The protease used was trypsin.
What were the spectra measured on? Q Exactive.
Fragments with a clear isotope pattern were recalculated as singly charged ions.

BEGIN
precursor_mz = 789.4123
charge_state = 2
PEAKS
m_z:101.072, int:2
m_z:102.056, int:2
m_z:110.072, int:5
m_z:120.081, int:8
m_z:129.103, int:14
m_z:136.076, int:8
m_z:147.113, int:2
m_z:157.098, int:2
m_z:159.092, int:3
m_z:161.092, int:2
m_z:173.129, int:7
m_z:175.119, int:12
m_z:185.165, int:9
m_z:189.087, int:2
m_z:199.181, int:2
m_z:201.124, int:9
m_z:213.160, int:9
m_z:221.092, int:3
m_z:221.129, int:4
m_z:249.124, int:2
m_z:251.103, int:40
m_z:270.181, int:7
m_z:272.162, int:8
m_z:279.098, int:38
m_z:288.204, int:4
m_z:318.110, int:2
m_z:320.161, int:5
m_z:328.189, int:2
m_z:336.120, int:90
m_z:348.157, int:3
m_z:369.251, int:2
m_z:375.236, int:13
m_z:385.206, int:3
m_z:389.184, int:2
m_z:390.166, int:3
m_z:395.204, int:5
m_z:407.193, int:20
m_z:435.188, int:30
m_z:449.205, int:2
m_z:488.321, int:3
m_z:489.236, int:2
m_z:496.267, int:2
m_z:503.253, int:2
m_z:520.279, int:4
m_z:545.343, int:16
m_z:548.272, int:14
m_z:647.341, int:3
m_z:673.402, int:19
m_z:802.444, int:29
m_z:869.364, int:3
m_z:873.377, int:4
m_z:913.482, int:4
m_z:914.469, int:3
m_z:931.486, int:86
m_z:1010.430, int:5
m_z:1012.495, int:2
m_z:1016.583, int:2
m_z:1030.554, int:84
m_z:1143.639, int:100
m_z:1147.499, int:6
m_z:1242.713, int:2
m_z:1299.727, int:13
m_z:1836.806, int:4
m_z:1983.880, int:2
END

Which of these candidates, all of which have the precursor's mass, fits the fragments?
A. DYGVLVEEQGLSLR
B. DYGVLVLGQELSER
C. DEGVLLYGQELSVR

Final answer: A, DYGVLVEEQGLSLR.

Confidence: 0.99
Peak assignments:
- imm. Q, 101.072
- imm. E, 102.056
- internal-GV-CO, 129.103
- imm. Y, 136.076
- internal-GV, 157.098
- internal-LS-CO, 173.129
- y1, 175.119
- internal-VL-CO, 185.165
- internal-LS, 201.124
- internal-VL, 213.160
- internal-YG, 221.092
- a2, 251.103
- internal-GVL, 270.181
- b2, 279.098
- y2, 288.204
- b3-H2O, 318.110
- internal-YGV, 320.161
- b3, 336.120
- internal-GVLV, 369.251
- y3, 375.236
- a4, 407.193
- b4, 435.188
- y4, 488.321
- a5, 520.279
- y5, 545.343
- b5, 548.272
- b6, 647.341
- y6, 673.402
- y7, 802.444
- y8-H2O, 913.482
- y8, 931.486
- y9, 1030.554
- y10, 1143.639
- y11, 1242.713
- y12, 1299.727